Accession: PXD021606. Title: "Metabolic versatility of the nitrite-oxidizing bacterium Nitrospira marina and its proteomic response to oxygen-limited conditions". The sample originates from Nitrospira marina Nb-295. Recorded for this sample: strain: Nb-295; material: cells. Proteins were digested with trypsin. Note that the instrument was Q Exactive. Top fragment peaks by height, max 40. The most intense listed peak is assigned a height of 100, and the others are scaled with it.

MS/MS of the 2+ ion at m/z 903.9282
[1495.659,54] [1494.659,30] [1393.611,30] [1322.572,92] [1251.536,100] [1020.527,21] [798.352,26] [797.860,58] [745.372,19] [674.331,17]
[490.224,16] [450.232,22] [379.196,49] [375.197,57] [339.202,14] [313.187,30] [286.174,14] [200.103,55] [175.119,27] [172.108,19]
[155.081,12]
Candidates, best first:
1. QAITAAGSGC[+71.0371]MAAIDAER (0.70)
2. another sequence or form (0.30)
Neutral mass: 1805.842 Da
Identified fragments: 172.108: a2+; 175.119: y1+; 200.103: b2+; 286.174: internal AIT; 313.187: b3+; 375.197: y3+; 490.224: y4+; 745.372: y7+; 1251.536: y12+; 1322.572: y13+; 1393.611: y14+; 1494.659: y15+; 1495.659: y15+ 13C